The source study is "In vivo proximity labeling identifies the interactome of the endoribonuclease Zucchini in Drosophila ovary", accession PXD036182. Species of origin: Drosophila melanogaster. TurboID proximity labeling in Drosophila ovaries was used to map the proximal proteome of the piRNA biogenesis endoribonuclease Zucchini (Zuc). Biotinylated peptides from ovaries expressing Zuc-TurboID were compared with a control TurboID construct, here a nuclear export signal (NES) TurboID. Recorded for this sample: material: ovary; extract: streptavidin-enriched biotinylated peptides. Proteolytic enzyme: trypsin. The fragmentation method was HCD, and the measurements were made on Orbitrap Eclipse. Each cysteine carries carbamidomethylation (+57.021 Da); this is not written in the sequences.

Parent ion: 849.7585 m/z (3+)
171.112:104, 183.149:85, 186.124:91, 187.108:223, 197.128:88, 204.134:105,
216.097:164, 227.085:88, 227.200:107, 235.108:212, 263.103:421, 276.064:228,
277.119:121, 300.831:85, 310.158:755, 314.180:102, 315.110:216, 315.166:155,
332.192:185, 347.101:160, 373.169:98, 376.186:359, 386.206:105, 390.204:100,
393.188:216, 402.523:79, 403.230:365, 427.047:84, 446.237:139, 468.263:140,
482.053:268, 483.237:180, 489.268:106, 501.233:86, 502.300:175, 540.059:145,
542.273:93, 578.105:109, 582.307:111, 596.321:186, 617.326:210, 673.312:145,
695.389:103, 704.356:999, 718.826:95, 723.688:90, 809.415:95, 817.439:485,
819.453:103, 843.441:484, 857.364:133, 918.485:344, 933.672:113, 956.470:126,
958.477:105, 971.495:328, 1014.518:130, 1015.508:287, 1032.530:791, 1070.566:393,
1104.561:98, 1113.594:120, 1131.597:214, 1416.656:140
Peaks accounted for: 204.134: y2 | 332.192: y3 | 403.230: y4 | 502.300: y5 | 617.326: y6 | 704.356: y7 | 817.439: y8 | 918.485: y9 | 1032.530: y10 | 1131.597: y11 | 263.103: b2 | 376.186: b3 | 489.268: b4 | 843.441: b5 | 971.495: b6 | 1070.566: b7 | 673.312: b9++ | 1416.656: b10 | 186.124: y2-H2O | 187.108: y2-NH3 | 314.180: y3-H2O | 315.166: y3-NH3 | 386.206: y4-NH3 | 1014.518: y10-H2O | 1015.508: y10-NH3 | 1113.594: y11-H2O | 235.108: a2 | 171.112: int. AV | 216.097: int. NT | 276.064: int. CD | 347.101: int. CDA | 373.169: int. SDVA | 468.263: int. LK[+226.0776] | 483.237: int. K[+226.0776]Q | 582.307: int. K[+226.0776]QV | 596.321: int. LK[+226.0776]Q | 695.389: int. LK[+226.0776]QV
Possible identities:
1. DFILK[+226.0776]QVCDAVNTISDVAQGK: fairly high
Formula: C110H179N29O36S2
Calculated monoisotopic mass: 2546.2509 Da
Mass error: +1.1 ppm
Explained intensity: 71%
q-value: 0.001
Measured neutral mass: 2546.254 Da
Order not shown by the fragments: D1-F2, C8-D9, G20-K21